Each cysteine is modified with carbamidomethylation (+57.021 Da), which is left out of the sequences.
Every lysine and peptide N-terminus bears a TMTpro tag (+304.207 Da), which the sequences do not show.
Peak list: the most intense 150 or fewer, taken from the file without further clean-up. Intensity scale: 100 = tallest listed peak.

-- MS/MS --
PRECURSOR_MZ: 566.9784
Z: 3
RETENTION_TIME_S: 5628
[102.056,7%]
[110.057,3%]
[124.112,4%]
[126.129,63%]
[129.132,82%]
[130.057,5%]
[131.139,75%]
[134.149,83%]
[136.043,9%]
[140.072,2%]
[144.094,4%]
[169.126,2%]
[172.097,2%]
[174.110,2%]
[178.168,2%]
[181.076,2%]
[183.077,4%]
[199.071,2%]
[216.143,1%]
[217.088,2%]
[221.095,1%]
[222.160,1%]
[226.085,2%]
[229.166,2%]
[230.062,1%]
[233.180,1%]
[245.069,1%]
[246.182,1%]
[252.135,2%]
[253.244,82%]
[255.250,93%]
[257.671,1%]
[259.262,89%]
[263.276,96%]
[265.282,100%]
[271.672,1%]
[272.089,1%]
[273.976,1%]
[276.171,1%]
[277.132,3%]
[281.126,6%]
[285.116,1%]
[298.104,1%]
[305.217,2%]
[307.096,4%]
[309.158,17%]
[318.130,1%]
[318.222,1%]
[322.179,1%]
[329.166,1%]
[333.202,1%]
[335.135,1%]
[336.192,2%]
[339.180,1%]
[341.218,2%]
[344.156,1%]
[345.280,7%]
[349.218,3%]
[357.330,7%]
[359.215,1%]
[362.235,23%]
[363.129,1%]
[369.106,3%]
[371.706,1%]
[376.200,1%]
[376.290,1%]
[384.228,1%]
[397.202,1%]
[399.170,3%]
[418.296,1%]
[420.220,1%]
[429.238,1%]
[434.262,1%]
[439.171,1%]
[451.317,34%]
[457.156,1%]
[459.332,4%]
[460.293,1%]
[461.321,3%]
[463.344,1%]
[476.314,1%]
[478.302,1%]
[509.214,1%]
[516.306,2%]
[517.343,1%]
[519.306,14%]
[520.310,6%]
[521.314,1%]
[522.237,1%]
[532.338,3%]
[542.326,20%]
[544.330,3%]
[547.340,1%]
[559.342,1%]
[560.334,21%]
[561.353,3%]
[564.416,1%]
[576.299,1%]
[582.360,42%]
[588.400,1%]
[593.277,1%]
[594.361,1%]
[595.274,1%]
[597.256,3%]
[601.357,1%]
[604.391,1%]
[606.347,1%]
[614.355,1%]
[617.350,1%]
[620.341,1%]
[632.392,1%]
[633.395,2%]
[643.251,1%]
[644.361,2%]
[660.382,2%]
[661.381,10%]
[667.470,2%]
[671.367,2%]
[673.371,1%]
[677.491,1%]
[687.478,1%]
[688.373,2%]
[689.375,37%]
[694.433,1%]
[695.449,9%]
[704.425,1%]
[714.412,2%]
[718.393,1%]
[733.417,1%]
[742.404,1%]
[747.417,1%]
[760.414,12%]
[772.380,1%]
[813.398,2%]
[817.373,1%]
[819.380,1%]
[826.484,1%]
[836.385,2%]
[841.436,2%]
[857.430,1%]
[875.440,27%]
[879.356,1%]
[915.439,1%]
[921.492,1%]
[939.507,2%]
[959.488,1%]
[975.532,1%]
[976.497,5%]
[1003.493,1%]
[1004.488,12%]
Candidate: GPTEADELMK 99%
Elemental formula: C61[13C]14H125N13[15N]4O24S | Calculated monoisotopic mass: 1697.9155 Da | Explained intensity: 45% | Backbone bonds with an ion: 8 of 9 | Measured neutral mass: 1697.913 Da | Order not shown by the fragments: P2-T3
Ions assigned: 451.32: y1+ +K | 582.36: y2+ +M | 695.45: y3+ +L | 939.51: y5+ +DE | 362.24: b1+ +G | 560.33: b3+ +PT | 689.38: b4+ +E | 760.41: b5+ +A | 875.44: b6+ +D | 1004.49: b7+ +E | 921.49: y5-H2O+ | 542.33: b3-H2O+ | 671.37: b4-H2O+ | 742.40: b5-H2O+ | 857.43: b6-H2O+ | 532.34: a3+ | 661.38: a4+ | 643.25: int. PTEADE | 102.06: E immonium | 126.13: reporter ion | 129.13: reporter ion | 131.14: reporter ion | 134.15: reporter ion

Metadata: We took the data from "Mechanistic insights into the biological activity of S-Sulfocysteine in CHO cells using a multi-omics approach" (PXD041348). Origin (species): Cricetulus griseus. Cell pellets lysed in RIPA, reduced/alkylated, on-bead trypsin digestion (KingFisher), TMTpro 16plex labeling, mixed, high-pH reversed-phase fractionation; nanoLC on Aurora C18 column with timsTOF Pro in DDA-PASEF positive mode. The sample: run type: fraction series; strain: CHO-K1 GS; material: cells; extract: tryptic peptides, high pH reversed-phase fraction; fraction: fraction 1. The protease here was trypsin. Mass spectrometer: timsTOF Pro.